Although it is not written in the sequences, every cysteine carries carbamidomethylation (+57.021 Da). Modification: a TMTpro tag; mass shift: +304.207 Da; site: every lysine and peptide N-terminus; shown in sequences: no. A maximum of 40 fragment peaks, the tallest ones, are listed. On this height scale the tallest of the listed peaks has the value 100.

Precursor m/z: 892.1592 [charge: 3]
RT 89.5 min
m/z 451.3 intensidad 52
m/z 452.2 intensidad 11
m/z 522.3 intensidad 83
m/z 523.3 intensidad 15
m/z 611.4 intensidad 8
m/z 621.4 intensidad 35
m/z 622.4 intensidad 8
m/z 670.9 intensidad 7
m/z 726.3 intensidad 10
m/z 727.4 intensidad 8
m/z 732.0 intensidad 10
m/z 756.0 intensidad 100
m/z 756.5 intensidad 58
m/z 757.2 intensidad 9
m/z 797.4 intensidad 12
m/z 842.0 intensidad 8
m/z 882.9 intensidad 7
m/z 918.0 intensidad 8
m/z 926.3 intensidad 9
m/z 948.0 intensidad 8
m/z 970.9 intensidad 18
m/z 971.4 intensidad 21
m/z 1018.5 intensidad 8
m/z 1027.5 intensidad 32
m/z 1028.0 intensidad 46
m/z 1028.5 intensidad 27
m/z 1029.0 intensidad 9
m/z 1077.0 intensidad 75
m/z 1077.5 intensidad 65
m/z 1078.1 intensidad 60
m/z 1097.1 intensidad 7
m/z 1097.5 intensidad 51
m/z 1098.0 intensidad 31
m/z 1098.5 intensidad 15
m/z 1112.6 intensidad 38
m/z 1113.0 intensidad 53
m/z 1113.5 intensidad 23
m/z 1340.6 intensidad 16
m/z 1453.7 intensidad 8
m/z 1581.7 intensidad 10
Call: TQGGSQTNYVLQTEELVAK
Chance of being right: 0.90
PTMs: only the fixed ones
Formula: C104[13C]14H194N26[15N]4O39
Share of listed intensity explained: 43%
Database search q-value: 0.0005
Neutral mass: 2673.456 Da
Residues the ladder does not order: T1-V10
Ion assignments: 451.3: y1 +K, 522.3: y2 +A, 621.4: y3 +V, 611.4: y8 2+, 1340.6: b10, 670.9: b10 2+, 1453.7: b11 +L, 1581.7: b12 +Q, 842.0: b13 2+ +T, 971.4: b15 2+ +EE, 1028.0: b16 2+ +L, 1077.0: b17 2+ +V, 1113.0: b18 2+ +A, 1018.5: b16-H2O 2+, 452.2: y1 isotope, 523.3: y2 isotope, 622.4: y3 isotope

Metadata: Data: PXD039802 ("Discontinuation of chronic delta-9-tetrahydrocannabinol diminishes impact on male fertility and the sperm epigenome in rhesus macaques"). Organism(s): Macaca mulatta. Experimental condition: run type: fraction series; material: seminal fluid; mixed conditions: pre-THC, moderate THC, heavy THC and post-discontinuation samples plus pooled reference. The enzyme used for digestion was trypsin. For these measurements the instrument was Orbitrap Fusion. Expect fragment mass errors of up to 0.5 m/z.